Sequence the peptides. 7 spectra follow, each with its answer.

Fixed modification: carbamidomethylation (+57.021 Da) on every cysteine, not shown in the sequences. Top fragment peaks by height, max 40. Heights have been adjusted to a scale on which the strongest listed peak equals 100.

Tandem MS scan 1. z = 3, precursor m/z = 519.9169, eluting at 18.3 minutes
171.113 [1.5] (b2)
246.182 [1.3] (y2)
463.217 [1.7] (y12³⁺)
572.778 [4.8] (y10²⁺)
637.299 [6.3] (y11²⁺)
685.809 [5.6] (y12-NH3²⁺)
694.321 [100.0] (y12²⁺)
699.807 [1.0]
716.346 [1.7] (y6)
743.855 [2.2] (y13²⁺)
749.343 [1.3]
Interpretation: AVNENGEKPDEEVK, probability 90%
Formula: C64H104N18O27
Mass error: -1.9 ppm
Intensity explained: 98%
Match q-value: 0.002

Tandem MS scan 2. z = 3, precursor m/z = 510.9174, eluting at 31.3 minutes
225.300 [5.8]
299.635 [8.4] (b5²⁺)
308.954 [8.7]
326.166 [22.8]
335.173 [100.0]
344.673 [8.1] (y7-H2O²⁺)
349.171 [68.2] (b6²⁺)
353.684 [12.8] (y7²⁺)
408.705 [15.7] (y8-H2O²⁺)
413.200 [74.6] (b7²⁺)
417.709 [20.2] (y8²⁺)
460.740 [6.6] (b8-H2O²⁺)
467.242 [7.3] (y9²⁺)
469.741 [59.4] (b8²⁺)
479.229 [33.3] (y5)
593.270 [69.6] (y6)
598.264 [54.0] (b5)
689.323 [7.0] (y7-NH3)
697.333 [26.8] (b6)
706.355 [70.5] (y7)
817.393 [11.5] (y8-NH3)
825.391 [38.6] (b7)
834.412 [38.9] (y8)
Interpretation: AHIM[Oxidation]EVQINGGSMK, probability 90%
Formula: C63H107N19O21S2
Mass error: -1.7 ppm
Intensity explained: 82%
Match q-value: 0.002

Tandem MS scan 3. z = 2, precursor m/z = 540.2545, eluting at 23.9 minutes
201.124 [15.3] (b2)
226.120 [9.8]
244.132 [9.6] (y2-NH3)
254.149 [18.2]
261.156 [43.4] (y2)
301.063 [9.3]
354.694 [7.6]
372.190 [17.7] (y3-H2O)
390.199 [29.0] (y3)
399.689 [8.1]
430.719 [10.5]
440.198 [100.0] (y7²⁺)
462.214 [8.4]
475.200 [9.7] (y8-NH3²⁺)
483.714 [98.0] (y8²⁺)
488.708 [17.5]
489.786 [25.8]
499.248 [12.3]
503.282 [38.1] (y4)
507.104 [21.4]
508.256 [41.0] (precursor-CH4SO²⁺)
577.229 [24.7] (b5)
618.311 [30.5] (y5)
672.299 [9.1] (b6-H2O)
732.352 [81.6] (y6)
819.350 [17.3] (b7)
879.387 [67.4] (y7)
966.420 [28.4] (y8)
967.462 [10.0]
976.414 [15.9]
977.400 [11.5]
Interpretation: LSM[Oxidation]NDLENK, probability 99%
Formula: C43H74N12O18S
Mass error: -1.9 ppm
Intensity explained: 78%
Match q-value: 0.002

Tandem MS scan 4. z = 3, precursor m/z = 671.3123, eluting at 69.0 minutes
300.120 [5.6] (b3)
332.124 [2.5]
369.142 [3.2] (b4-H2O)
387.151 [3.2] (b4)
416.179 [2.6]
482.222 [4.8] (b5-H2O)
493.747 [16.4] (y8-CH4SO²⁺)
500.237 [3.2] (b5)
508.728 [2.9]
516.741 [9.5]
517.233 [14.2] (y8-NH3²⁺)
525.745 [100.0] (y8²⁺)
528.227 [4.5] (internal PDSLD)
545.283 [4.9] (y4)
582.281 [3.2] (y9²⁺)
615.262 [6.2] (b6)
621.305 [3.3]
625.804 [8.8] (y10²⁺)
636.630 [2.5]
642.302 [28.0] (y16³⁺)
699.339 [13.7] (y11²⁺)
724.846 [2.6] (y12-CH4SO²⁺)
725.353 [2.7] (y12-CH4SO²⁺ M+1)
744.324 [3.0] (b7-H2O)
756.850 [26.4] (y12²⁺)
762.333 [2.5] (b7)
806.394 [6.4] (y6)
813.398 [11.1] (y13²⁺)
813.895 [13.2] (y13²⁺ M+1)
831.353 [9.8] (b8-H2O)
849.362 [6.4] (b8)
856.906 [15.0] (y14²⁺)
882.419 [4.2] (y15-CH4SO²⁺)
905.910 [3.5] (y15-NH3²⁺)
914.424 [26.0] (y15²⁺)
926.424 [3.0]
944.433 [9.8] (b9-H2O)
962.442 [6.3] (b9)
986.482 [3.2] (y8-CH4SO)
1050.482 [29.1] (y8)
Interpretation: SPDSLDFSIPM[Oxidation]NFFNHK, probability 98%
Formula: C91H130N22O28S
Mass error: +0.3 ppm
Intensity explained: 94%
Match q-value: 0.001

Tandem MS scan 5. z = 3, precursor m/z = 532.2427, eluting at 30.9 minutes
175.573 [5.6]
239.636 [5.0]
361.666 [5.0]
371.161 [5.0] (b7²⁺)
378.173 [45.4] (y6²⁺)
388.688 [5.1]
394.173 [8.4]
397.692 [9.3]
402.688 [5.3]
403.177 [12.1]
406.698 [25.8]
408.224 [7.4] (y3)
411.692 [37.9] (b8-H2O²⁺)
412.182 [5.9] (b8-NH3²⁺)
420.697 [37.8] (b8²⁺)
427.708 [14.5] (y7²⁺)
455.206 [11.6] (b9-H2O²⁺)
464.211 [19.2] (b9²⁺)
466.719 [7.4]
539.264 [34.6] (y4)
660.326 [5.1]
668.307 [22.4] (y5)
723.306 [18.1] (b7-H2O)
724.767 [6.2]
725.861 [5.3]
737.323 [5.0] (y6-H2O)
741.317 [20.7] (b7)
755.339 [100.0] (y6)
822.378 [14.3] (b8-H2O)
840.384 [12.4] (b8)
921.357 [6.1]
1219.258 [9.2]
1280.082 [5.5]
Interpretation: NVHSESSVSEMNFK, probability 90%
Formula: C66H103N19O25S
Mass error: -1.9 ppm
Intensity explained: 77%
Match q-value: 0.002

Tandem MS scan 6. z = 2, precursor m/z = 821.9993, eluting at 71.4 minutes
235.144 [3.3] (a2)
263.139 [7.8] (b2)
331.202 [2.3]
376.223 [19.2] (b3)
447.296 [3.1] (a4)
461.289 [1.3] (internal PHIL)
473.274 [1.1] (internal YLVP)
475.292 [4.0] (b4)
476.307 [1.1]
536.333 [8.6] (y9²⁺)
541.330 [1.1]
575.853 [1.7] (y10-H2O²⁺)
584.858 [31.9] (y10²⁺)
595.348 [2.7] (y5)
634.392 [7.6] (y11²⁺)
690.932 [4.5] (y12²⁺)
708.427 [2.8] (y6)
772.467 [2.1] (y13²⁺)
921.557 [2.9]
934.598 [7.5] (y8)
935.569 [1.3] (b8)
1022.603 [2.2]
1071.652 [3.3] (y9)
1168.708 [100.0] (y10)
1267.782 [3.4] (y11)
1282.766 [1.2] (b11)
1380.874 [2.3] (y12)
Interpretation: VYLVPHILIYALTK, probability 99%
Formula: C82H131N17O18
Mass error: -1.1 ppm
Intensity explained: 96%
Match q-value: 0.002

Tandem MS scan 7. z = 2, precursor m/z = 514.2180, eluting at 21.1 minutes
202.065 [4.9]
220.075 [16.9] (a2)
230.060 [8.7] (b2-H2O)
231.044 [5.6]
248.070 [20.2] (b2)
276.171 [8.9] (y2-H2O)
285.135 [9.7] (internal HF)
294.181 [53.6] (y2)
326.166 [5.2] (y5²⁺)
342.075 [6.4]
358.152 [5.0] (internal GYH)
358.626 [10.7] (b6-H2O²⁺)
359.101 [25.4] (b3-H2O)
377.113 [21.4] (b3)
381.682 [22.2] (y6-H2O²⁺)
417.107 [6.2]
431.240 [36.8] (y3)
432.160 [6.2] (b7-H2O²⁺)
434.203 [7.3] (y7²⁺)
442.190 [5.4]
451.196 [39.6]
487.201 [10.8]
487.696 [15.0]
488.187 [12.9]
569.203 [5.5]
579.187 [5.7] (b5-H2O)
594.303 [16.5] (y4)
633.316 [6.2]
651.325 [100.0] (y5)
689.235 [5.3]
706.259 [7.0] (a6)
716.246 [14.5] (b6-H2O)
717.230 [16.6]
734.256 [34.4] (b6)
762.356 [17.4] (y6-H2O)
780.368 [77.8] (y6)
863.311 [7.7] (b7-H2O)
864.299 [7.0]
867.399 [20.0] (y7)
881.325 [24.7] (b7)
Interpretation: CSEGYHFK, probability 99%
Formula: C45H62N12O14S
Mass error: -1.4 ppm
Intensity explained: 80%
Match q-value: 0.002

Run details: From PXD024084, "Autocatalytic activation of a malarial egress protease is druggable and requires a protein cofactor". Sample: Plasmodium falciparum 3D7. The study examines how the malaria parasite egress protease SERA6 is activated at egress. Internally HA-tagged SERA6 (SERA6-mTAP) was immunoprecipitated from schizonts sampled over the course of egress. Coomassie-stained gel bands were analysed by peptide mapping to define the processed SERA6 species and co-purifying proteins. Schizont lysates were immunoprecipitated with anti-HA magnetic beads, separated by SDS-PAGE, and Coomassie bands were excised and digested in-gel with trypsin. Nano-LC on a C18 EasySpray column, DDA on an Orbitrap Fusion Lumos. Protein digestion was performed with trypsin. Peptides were fragmented with CID and the spectra were recorded on Orbitrap Fusion Lumos.